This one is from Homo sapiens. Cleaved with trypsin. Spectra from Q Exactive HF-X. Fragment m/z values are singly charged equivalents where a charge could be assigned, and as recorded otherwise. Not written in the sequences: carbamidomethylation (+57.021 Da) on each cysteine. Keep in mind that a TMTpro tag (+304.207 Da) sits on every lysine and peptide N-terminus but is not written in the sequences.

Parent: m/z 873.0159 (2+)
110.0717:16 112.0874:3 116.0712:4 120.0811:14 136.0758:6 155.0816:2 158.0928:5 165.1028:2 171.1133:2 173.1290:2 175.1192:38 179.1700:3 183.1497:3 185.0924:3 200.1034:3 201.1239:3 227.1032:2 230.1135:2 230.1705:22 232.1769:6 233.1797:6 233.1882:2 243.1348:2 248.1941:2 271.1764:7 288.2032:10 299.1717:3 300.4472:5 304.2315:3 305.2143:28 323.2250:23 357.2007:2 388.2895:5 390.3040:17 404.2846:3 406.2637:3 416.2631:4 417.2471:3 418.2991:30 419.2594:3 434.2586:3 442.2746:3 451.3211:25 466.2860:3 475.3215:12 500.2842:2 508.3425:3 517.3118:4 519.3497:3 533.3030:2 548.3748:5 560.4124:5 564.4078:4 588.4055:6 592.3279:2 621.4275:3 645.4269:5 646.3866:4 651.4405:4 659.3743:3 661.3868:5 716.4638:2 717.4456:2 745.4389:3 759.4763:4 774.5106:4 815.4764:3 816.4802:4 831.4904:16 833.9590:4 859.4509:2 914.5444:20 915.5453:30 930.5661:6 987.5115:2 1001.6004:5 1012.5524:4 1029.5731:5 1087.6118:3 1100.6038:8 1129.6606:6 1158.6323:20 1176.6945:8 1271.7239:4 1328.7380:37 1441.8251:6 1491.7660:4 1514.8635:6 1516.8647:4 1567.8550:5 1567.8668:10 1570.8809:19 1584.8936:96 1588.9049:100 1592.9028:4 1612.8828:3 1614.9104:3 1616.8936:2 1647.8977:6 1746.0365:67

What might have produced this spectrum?
LGLGADVAQVTGALR (0.99)

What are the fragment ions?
{"y1 +R": 175.1192, "y2 +L": 288.2032, "y4 +GA": 416.2631, "y5 +T": 517.3118, "y8 +AQV": 815.4764, "y9 +V": 914.5444, "y10 +D": 1029.5731, "y11 +A": 1100.6038, "b1 +L": 418.2991, "b2 +G": 475.3215, "b3 +L": 588.4055, "b4 +G": 645.4269, "b5 +A": 716.4638, "b6 +D": 831.4904, "b7 +V": 930.5661, "b8 +A": 1001.6004, "b9 +Q": 1129.6606, "y1-NH3": 158.0928, "y2-NH3": 271.1764, "y5-NH3": 500.2842, "y10-NH3": 1012.5524, "a1": 390.3040, "a3": 560.4124, "internal-TGA": 230.1135, "internal-VAQ": 299.1717, "imm R-NH3": 112.0874, "tag ion": 305.2143}

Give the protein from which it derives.
Matrix metalloproteinase-9 (MMP9, P14780), residues 604 to 618.

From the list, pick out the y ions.
y1, y2, y4, y5, y8, y9, y10 and y11.

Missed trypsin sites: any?
None.